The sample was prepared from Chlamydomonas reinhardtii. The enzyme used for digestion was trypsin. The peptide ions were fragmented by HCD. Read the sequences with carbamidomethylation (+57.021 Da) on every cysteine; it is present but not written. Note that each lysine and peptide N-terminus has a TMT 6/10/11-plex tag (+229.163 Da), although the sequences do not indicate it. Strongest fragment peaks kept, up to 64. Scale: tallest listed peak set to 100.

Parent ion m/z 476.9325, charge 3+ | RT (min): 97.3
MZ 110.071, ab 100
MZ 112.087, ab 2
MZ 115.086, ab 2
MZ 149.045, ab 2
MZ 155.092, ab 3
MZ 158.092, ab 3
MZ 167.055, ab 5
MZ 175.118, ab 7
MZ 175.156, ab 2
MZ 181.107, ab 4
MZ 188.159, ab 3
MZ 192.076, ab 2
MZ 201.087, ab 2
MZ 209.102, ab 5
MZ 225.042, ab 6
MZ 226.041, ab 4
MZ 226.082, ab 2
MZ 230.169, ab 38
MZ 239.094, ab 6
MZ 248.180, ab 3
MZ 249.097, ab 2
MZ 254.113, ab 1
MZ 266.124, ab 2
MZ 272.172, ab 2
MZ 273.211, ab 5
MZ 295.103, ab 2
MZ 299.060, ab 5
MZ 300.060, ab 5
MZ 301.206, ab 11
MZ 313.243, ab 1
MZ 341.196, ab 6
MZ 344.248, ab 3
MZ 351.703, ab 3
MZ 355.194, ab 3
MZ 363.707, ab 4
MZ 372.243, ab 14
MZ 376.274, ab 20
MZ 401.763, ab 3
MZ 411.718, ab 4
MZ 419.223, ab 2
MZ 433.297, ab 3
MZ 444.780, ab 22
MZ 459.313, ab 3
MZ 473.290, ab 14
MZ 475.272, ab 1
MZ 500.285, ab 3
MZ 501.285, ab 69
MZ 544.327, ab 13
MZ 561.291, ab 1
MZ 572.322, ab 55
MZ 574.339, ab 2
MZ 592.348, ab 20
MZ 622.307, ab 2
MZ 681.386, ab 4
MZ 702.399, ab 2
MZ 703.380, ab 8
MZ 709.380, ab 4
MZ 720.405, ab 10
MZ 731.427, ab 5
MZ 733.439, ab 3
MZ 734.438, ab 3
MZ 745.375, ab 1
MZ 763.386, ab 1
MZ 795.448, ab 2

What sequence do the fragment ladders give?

The precursor appears at m/z 476.9325 with charge 3+; its neutral mass is 1427.776 Da.

y series (read from the C-terminus; start 19.018, water plus a proton):
y1 376.274: +357.256 = K(+229.16)
y3 592.348: +216.074 = a gap that may be D + T, or E + S (this step gives no order)
y4 720.405: +128.057 = Q
From the final y ion to the full peptide (MH+): 708.38 = unidentified residues

Starting from a proton (1.007), the b series reads from the N-terminus:
b1 301.206: +300.199 = A with the terminal +229.16
b2 372.243: +71.037 = A
b3 501.285: +129.042 = E
b4 572.322: +71.037 = A
b5 709.380: +137.058 = H

The steps fix AAEAHQ[216.074 Da]K, where a mass stands for residues that they leave open.

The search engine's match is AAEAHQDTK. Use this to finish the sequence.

216.074 = DT (calculated 216.075)
Its calculated mass is 1427.777 Da, and the precursor gives 1427.776.

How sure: confident, 99%
Fragment assignments: immonium H at 110.07 | internal AH-CO at 181.11 | internal AE at 201.09 | internal AH at 209.10 | tag ion at 230.17 | internal HQ at 266.12 | a1 at 273.21 | b1 at 301.21 | a2 at 344.25 | y4-H2O 2+ at 351.70 | b5 2+ at 355.19 | b2 at 372.24 | y1 at 376.27 | b6 2+ at 419.22 | y2-H2O at 459.31 | a3 at 473.29 | b3 at 501.29 | a4 at 544.33 | b4 at 572.32 | y3-H2O at 574.34 | y3 at 592.35 | a5 at 681.39 | y4-H2O at 702.40 | y4-NH3 at 703.38 | b5 at 709.38 | y4 at 720.41